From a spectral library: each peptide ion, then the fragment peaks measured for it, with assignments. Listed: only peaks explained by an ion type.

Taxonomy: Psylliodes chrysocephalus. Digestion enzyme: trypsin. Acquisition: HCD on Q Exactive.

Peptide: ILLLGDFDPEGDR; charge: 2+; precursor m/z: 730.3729
* 120.081:4 [Imm-F]
* 175.119:8 [y1]
* 199.180:77 [a2]
* 227.175:100 [b2]
* 284.197:5 [int. LLG]
* 340.259:34 [b3]
* 347.166:5 [y3]
* 560.750:4 [y10++]
* 573.262:60 [y5]
* 688.287:5 [y6]
* 772.456:21 [b7]
* 835.354:12 [y7]
* 950.380:7 [y8]
* 1007.406:54 [y9]
* 1120.488:28 [y10]
* 1233.573:19 [y11]
Chance of being right: 99%

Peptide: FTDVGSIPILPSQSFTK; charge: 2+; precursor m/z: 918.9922
* 211.144:3 [int. IP]
* 221.129:4 [a2]
* 249.124:6 [b2]
* 313.152:5 [int. PSQ]
* 324.228:4 [int. IPI]
* 346.139:9 [b3-H2O]
* 364.150:21 [b3]
* 373.171:3 [int. TDVG]
* 435.224:8 [a4]
* 463.220:5 [b4]
* 482.263:4 [y4]
* 520.240:5 [b5]
* 547.255:3 [int. PSQSF]
* 589.260:12 [b6-H2O]
* 607.271:7 [b6]
* 692.363:4 [a7]
* 697.349:3 [y6]
* 702.346:11 [b7-H2O]
* 720.358:6 [b7]
* 776.393:3 [y7-H2O]
* 794.405:47 [y7]
* 907.490:14 [y8]
* 1117.623:100 [y10]
* 1230.713:6 [y11]
* 1317.753:4 [y12]
* 1374.765:9 [y13]
Chance of being right: 99%

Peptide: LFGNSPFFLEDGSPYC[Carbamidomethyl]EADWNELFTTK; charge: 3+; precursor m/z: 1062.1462
* 233.128:48 [int. PY-CO]
* 233.165:24 [a2]
* 244.093:8 [int. NE]
* 248.160:39 [y2]
* 261.123:29 [int. PY]
* 261.160:17 [b2]
* 290.080:22 [int. C[Carbamidomethyl]E]
* 349.208:100 [y3]
* 361.116:15 [int. C[Carbamidomethyl]EA]
* 392.197:15 [int. PFF]
* 421.153:29 [int. PYC[Carbamidomethyl]]
* 432.225:9 [b4]
* 476.144:16 [int. C[Carbamidomethyl]EAD]
* 478.264:10 [y4-H2O]
* 496.277:89 [y4]
* 501.246:11 [b5-H2O]
* 502.226:11 [b5-NH3]
* 519.258:20 [b5]
* 550.197:27 [int. PYC[Carbamidomethyl]E]
* 609.361:43 [y5]
* 634.327:12 [int. PFFLE]
* 736.261:36 [int. PYC[Carbamidomethyl]EAD]
* 738.404:29 [y6]
* 746.353:27 [b7-NH3]
* 749.350:20 [int. PFFLED]
* 757.332:8 [y12++]
* 763.380:19 [b7]
* 852.446:64 [y7]
* 878.387:12 [y14-H2O++]
* 887.394:83 [y14++]
* 892.433:17 [b8-H2O]
* 893.419:40 [b8-NH3]
* 910.445:29 [b8]
* 1006.507:23 [b9-NH3]
* 1023.533:24 [b9]
* 1038.527:73 [y8]
* 1135.545:18 [b10-NH3]
* 1136.534:10 [y9-NH3]
* 1152.576:14 [b10]
* 1153.554:100 [y9]
* 1224.589:79 [y10]
* 1324.610:9 [b12]
* 1335.625:9 [y11-H2O]
* 1353.632:55 [y11]
* 1393.641:37 [b13-H2O]
* 1411.654:29 [b13]
* 1496.637:10 [y12-NH3]
* 1513.664:59 [y12]
* 1676.721:13 [y13]
* 1773.784:35 [y14]
Chance of being right: 99%